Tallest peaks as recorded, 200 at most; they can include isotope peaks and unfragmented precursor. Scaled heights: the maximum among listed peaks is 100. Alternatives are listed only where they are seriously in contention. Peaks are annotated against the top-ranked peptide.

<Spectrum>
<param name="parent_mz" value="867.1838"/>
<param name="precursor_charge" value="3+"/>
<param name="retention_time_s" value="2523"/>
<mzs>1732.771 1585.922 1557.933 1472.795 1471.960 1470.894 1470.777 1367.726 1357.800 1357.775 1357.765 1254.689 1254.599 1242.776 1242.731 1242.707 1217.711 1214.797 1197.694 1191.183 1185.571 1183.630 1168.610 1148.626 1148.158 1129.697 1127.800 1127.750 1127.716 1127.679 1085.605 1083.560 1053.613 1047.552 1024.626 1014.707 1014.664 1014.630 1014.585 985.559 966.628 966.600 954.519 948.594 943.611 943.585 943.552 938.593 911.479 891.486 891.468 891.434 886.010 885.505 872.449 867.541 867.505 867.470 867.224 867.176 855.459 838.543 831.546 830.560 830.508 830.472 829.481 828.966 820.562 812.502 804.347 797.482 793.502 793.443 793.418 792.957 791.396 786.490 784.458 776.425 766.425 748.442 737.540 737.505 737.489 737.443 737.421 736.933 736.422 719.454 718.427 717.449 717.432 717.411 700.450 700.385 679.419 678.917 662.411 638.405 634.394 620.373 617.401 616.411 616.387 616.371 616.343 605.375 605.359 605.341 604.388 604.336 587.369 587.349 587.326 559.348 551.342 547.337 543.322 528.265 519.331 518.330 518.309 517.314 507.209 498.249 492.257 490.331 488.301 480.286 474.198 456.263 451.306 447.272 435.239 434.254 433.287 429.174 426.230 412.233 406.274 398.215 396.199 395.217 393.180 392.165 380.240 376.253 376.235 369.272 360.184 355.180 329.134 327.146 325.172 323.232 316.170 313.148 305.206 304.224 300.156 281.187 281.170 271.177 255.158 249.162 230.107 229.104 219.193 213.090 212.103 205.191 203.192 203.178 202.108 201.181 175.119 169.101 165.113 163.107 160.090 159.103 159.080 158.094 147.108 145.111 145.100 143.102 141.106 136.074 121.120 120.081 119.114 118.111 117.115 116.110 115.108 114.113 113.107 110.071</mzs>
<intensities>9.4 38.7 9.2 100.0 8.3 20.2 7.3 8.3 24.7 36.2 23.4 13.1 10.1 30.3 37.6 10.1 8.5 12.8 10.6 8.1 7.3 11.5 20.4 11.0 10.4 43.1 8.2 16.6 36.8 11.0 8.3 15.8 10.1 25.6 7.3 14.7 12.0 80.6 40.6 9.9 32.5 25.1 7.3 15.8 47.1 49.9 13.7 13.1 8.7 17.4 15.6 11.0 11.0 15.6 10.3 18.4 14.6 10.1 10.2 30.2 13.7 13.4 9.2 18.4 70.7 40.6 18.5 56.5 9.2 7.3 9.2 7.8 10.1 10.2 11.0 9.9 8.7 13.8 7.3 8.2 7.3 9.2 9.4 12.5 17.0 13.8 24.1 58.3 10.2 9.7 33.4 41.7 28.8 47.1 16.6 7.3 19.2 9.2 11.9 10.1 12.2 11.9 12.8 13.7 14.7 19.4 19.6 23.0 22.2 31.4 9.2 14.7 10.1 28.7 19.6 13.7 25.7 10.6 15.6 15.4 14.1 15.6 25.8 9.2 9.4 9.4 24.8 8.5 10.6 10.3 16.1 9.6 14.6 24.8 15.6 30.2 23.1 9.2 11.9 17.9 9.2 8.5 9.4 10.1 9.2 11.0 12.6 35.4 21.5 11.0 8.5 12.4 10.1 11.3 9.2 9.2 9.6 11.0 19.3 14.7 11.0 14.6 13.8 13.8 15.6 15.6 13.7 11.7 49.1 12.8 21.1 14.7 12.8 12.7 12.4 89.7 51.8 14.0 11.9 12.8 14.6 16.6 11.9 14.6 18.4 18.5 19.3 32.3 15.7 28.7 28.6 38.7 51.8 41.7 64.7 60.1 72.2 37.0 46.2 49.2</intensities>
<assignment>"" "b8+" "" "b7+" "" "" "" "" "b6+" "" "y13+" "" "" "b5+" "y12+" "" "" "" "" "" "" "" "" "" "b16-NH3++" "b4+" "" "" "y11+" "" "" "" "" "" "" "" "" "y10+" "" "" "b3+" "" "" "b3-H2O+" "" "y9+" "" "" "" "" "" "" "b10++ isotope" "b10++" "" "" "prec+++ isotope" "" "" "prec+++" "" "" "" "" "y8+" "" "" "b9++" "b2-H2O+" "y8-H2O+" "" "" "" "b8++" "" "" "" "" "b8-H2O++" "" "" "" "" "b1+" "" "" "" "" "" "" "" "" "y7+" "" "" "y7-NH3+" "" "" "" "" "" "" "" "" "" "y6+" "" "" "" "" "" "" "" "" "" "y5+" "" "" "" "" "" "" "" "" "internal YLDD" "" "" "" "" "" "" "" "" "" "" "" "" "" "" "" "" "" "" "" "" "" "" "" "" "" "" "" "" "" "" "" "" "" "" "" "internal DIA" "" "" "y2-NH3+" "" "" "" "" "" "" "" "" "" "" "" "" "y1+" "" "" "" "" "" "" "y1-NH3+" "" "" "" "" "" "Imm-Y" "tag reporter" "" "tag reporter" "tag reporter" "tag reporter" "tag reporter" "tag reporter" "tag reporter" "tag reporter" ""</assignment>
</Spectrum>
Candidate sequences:
1) (+304.21)-K(+304.21)TQYLDDIAILTGATVIR (99%)
Mods: an iTRAQ 8-plex tag on the N-terminus and an iTRAQ 8-plex tag on K1
Chemical formula: C103[13C]14H199N29[15N]2O34
Precursor mass error: +3.4 ppm
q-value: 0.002

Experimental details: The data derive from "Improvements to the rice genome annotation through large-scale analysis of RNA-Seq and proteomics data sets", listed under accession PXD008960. The material is from Oryza sativa. Proteogenomic meta-analysis re-searching nine public rice proteomics data sets against a database built from 29 RNA-Seq data sets plus official annotations, to find novel peptides that improve the rice genome annotation. No experimental groups are compared. Peptides were generated by digestion with trypsin.